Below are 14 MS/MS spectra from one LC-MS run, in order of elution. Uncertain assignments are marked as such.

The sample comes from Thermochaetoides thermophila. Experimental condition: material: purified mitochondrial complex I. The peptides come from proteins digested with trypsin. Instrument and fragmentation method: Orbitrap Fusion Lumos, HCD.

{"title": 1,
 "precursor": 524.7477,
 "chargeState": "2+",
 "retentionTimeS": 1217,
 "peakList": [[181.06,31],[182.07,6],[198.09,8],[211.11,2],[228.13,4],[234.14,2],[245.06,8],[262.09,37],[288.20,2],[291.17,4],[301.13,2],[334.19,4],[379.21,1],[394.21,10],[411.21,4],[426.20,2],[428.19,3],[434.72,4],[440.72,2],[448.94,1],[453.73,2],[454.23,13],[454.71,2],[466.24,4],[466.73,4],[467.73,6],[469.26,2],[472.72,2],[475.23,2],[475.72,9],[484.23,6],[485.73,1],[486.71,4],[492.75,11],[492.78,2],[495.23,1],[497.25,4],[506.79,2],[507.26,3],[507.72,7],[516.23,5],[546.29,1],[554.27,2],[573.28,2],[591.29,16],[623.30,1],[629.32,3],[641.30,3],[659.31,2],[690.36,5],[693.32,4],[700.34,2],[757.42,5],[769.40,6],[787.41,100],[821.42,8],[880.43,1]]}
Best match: NM[Oxidation]PVHYGSK, secure
Protein: 2-oxoisovalerate dehydrogenase subunit alpha (CTHT_0043530, G0S8V2)
Matched peaks:
- b2-CH4SO+, 198.09
- y2+, 234.14
- b2-NH3+, 245.06
- b2+, 262.09
- y3+, 291.17
- HY internal, 301.13
- PVH internal, 334.19
- y7++, 394.21
- y4+, 454.23
- y8++, 467.73
- parent-CH4SO++, 492.75
- PVHY internal, 497.25
- parent-NH3++, 516.23
- PVHYG internal, 554.27
- y5-H2O+, 573.28
- y5+, 591.29
- PVHYGS internal, 641.30
- y6+, 690.36
- y7-H2O+, 769.40
- y7+, 787.41

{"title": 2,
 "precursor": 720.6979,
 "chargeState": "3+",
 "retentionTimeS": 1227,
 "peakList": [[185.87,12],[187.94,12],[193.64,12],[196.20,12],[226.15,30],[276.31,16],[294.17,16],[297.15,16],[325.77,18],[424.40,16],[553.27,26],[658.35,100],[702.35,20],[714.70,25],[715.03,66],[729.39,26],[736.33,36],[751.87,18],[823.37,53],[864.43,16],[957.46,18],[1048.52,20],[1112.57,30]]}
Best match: RHPESESPKGPTQAPGAANTK, probable
Protein: Fe2OG dioxygenase domain-containing protein (CTHT_0047190, G0S9U3)
Matched peaks:
- PK internal, 226.15
- b2+, 294.17
- QAP internal, 297.15
- b10++, 553.27
- y7+, 658.35
- parent-H2O+++, 714.70
- parent-NH3+++, 715.03
- y8+, 729.39
- b6+, 736.33
- b14++, 751.87
- b7+, 823.37
- b17++, 864.43
- b9+, 1048.52
- y12+, 1112.57

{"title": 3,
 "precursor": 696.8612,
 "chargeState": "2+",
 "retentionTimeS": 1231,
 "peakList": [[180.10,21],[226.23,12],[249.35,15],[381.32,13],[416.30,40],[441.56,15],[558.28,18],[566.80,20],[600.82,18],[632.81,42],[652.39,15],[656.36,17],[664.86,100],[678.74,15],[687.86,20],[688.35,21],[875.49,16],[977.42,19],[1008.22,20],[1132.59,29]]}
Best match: LM[Oxidation]QETKDDLRK, probable
Protein: Uncharacterized protein (CTHT_0040010, G0S8Q9)
Matched peaks:
- y3+, 416.30
- y9-NH3++, 558.28
- y9++, 566.80
- parent-CH4SO++, 664.86
- parent-H2O++, 687.86
- parent-NH3++, 688.35
- y7+, 875.49
- b8+, 977.42
- y9+, 1132.59

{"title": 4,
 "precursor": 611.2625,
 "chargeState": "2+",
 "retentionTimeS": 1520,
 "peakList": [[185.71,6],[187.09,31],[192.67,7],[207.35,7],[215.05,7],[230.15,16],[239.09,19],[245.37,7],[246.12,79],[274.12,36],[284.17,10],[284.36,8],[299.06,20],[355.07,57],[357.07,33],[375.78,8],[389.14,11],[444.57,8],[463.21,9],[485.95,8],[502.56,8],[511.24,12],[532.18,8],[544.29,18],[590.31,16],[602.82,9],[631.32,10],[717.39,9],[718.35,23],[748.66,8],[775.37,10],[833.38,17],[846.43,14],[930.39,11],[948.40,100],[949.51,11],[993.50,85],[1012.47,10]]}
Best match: SWDDSSPYHK, secure
Protein: Mitochondrial ribosomal protein l7-like protein (CTHT_0062090, G0SE17)
Matched peaks:
- a2+, 246.12
- b2+, 274.12
- y2+, 284.17
- b3+, 389.14
- y4+, 544.29
- y5+, 631.32
- y6+, 718.35
- y7+, 833.38
- y8-H2O+, 930.39
- y8+, 948.40

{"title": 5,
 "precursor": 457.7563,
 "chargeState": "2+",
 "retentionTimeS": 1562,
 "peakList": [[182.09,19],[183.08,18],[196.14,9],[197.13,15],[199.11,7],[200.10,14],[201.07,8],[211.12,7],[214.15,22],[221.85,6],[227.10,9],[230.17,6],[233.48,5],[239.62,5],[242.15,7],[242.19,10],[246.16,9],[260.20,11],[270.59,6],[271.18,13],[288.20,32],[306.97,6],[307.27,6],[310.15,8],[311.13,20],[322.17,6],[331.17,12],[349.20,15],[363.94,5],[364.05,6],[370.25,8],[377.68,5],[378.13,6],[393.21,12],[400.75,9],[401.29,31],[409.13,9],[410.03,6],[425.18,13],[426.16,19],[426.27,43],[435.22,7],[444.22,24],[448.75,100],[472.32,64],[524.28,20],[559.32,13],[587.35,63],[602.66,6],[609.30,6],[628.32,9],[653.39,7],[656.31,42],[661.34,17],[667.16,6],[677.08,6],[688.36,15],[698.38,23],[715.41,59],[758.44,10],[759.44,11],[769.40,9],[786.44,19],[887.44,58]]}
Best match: QAQDAIIR, secure
Protein: Uncharacterized protein (CTHT_0060200, G0SEZ1)
Matched peaks:
- b2-H2O+, 182.09
- b2-NH3+, 183.08
- b2+, 200.10
- y2-NH3+, 271.18
- y2+, 288.20
- b3-H2O+, 310.15
- b3-NH3+, 311.13
- y6-H2O++, 349.20
- y3+, 401.29
- b4-H2O+, 425.18
- b4-NH3+, 426.16
- parent-H2O++, 448.75
- y4+, 472.32
- y5+, 587.35
- b6-H2O+, 609.30
- y6-NH3+, 698.38
- y6+, 715.41
- y7+, 786.44
Further peaks fit a co-eluting peptide: LKQIPEHSVYR [z=3] - b2+ 242.19, b3+ 370.25, y4+ 524.28, y5+ 661.34, y7+ 887.44

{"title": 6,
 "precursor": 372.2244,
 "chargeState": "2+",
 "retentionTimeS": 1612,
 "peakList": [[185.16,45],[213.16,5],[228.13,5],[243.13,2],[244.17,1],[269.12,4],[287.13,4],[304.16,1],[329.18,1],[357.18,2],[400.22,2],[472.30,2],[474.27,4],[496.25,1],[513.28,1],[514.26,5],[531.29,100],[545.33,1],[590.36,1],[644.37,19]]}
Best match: VIGGLER, secure
Protein: Mitochondrial respiratory chain complexes assembly protein rca1-like protein (CTHT_0029080, G0S820)
Matched peaks:
- a2+, 185.16
- b2+, 213.16
- IGG internal, 228.13
- LE internal, 243.13
- y2-NH3+, 287.13
- y2+, 304.16
- GGLE internal, 357.18
- y3-NH3+, 400.22
- y4+, 474.27
- y5-H2O+, 513.28
- y5-NH3+, 514.26
- y5+, 531.29
- y6+, 644.37

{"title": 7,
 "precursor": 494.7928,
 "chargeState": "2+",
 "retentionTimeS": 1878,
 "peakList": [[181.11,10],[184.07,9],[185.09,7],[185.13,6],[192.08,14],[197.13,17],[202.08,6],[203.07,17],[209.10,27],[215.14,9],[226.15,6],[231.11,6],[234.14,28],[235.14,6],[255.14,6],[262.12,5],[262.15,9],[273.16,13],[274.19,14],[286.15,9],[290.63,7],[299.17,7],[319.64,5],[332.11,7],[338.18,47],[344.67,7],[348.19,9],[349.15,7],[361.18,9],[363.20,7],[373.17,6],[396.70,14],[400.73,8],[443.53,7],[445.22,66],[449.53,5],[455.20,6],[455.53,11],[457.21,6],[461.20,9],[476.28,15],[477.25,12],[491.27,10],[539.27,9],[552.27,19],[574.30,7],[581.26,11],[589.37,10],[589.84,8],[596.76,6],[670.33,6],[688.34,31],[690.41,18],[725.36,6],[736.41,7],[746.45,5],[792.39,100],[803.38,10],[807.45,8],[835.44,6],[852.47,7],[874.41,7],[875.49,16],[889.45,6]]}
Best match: LGQTILTSR, probable
Protein: Putative transcription factor (CTHT_0036900, G0S7M9)
Matched peaks:
- y2+, 262.15
- b3+, 299.17
- y3+, 363.20
- y7-H2O++, 400.73
- y4+, 476.28
- y5+, 589.37
- y6+, 690.41
- y8+, 875.49

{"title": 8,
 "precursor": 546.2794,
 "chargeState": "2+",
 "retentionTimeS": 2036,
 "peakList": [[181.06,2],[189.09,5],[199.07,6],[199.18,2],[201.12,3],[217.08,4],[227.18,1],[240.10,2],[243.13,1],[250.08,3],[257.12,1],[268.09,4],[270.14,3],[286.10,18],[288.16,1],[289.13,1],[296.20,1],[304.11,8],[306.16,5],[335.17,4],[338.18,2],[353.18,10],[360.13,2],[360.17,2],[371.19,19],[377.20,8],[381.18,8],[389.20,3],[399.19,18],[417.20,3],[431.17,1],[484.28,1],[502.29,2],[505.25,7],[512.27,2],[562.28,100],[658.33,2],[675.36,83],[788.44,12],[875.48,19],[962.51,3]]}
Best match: ESSILGQAMR, secure
Protein: ABC1 atypical kinase-like domain-containing protein (CTHT_0067700, G0SGV4)
Matched peaks:
- a2+, 189.09
- b2-H2O+, 199.07
- IL-CO internal, 199.18
- SI internal, 201.12
- b2+, 217.08
- IL internal, 227.18
- GQA internal, 257.12
- SSI-H2O internal, 270.14
- b3-H2O+, 286.10
- SSI internal, 288.16
- y2-NH3+, 289.13
- b3+, 304.11
- y2+, 306.16
- y6++, 338.18
- y3-NH3+, 360.17
- y3+, 377.20
- a4+, 389.20
- b4-H2O+, 399.19
- b4+, 417.20
- y4+, 505.25
- b5-H2O+, 512.27
- y5+, 562.28
- y6-NH3+, 658.33
- y6+, 675.36
- y7+, 788.44
- y8+, 875.48
- y9+, 962.51

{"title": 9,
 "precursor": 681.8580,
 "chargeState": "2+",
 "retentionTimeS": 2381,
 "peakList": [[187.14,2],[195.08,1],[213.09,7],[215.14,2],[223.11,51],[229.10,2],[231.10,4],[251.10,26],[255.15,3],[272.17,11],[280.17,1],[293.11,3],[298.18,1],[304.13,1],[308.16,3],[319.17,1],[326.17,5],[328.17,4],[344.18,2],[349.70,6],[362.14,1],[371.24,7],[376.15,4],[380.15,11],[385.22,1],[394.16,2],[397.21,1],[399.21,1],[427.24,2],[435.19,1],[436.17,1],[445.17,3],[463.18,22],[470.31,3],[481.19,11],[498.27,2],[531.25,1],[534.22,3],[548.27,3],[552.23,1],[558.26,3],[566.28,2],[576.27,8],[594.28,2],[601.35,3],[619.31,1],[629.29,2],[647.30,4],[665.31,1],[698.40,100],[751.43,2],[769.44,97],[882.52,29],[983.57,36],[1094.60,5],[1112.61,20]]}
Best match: SYETIAPMVVPR, secure
Protein: V-type proton ATPase subunit C (CTHT_0059350, G0SEQ7)
Matched peaks:
- TI-CO internal, 187.14
- ET-H2O internal, 213.09
- TI internal, 215.14
- a2+, 223.11
- PM internal, 229.10
- ET internal, 231.10
- b2+, 251.10
- y2-NH3+, 255.15
- y2+, 272.17
- YE internal, 293.11
- ETI-H2O internal, 326.17
- PMV internal, 328.17
- ETI internal, 344.18
- y6++, 349.70
- b3-H2O+, 362.14
- y3+, 371.24
- YET-H2O internal, 376.15
- b3+, 380.15
- y7++, 385.22
- YET internal, 394.16
- APMV internal, 399.21
- PMVV internal, 427.24
- b4-H2O+, 463.18
- y4+, 470.31
- b4+, 481.19
- a5+, 566.28
- b5-H2O+, 576.27
- b5+, 594.28
- y5+, 601.35
- b6-H2O+, 647.30
- b6+, 665.31
- y6+, 698.40
- y7+, 769.44
- y8+, 882.52
- y9+, 983.57
- y10-H2O+, 1094.60
- y10+, 1112.61

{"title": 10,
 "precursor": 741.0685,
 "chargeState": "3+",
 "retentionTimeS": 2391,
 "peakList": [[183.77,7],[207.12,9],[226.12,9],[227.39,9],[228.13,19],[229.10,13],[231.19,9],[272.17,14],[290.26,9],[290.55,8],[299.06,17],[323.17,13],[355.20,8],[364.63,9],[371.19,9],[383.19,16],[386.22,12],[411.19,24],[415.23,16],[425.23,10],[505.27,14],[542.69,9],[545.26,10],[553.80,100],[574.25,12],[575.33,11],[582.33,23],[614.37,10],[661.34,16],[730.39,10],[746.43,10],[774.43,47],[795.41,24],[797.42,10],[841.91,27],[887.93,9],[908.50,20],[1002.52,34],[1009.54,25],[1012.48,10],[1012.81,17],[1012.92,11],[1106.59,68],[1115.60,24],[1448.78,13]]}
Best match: HLGAGAPGIPMLPPQTTPVPNR, probable
Protein: Actin interacting protein 3 C-terminal domain-containing protein (CTHT_0015710, G0S222)
Matched peaks:
- PQ internal, 226.12
- PM internal, 229.10
- PPQ internal, 323.17
- y3+, 386.22
- y9++, 505.27
- y10++, 553.80
- y5+, 582.33
- b8+, 661.34
- a9+, 746.43
- b9+, 774.43
- b11+, 1002.52
- y9+, 1009.54
- y10+, 1106.59
- b12+, 1115.60

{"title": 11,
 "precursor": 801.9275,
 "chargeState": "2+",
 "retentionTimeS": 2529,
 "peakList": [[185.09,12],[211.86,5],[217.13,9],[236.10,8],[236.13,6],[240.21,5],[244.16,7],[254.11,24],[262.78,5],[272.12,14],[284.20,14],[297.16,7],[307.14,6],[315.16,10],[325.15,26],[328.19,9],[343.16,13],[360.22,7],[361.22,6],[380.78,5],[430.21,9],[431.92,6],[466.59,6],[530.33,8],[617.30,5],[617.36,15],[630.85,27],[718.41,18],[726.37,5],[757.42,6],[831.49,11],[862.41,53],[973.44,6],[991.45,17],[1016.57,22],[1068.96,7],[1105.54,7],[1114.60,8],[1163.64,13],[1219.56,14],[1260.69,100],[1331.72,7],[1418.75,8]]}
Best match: SPSAPFGQLTSGLNVK, secure
Protein: AMP-dependent synthetase/ligase domain-containing protein (CTHT_0028540, G0S7R4)
Matched peaks:
- b2+, 185.09
- b3-H2O+, 254.11
- b3+, 272.12
- a4+, 315.16
- b4-H2O+, 325.15
- b4+, 343.16
- y3+, 360.22
- PFGQ internal, 430.21
- y5+, 530.33
- y6+, 617.36
- y12++, 630.85
- y7+, 718.41
- y8+, 831.49
- y10+, 1016.57
- y11+, 1163.64
- y12+, 1260.69
- y13+, 1331.72
- y14+, 1418.75

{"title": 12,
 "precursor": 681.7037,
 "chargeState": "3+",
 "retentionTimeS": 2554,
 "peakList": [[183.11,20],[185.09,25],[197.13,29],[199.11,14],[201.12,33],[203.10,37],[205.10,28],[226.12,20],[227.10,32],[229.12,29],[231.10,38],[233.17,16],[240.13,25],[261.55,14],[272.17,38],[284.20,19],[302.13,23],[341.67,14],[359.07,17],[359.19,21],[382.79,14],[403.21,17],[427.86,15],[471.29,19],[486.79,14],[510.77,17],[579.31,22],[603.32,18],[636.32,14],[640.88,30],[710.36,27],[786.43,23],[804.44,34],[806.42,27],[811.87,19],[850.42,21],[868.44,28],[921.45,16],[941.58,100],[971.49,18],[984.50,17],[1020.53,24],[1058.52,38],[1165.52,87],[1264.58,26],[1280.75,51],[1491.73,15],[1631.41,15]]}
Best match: TEATATSTPEIPSLLDKIR, uncertain
Matched peaks:
- a2+, 203.10
- b2+, 231.10
- b3+, 302.13
- y8++, 471.29
- y11++, 640.88
- y8+, 941.58
- y11+, 1280.75

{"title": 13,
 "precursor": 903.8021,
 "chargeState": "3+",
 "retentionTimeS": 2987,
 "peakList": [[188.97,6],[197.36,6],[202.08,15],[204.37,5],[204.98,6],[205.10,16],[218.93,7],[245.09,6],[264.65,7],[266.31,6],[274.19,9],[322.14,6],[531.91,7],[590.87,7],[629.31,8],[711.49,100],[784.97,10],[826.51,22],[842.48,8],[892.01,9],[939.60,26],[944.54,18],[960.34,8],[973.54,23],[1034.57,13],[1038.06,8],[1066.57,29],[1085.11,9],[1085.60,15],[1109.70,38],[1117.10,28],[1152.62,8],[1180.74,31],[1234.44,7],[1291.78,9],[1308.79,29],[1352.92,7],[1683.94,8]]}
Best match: GFNSATGEYVDM[Oxidation]IQAGILDPLKVVR, secure
Protein: Mitochondrial heat shock protein 60-like protein (CTHT_0006080, G0RYB3)
Matched peaks:
- NS internal, 202.08
- b2+, 205.10
- y2+, 274.19
- y11++, 590.87
- y6+, 711.49
- y14++, 784.97
- y7+, 826.51
- y15++, 842.48
- y16++, 892.01
- y8+, 939.60
- y17++, 973.54
- y19-CH4SO++, 1034.57
- y18++, 1038.06
- y19++, 1066.57
- y10+, 1109.70
- y20++, 1117.10
- y21++, 1152.62
- y11+, 1180.74
- y12-NH3+, 1291.78
- y12+, 1308.79
- y15+, 1683.94

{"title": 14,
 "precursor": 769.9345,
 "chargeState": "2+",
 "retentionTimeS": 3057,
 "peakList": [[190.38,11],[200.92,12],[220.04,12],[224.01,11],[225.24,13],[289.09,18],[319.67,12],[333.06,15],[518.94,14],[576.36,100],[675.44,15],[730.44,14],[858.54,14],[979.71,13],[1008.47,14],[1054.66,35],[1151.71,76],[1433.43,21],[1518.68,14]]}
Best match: [Acetyl]-MDVPPVKLSELLR, probable
Protein: Putative integral membrane protein (CTHT_0001930, G0RZ72)
Matched peaks:
- b2+, 289.09
- y10++, 576.36
- y6+, 730.44
- y7+, 858.54
- y9+, 1054.66
- y10+, 1151.71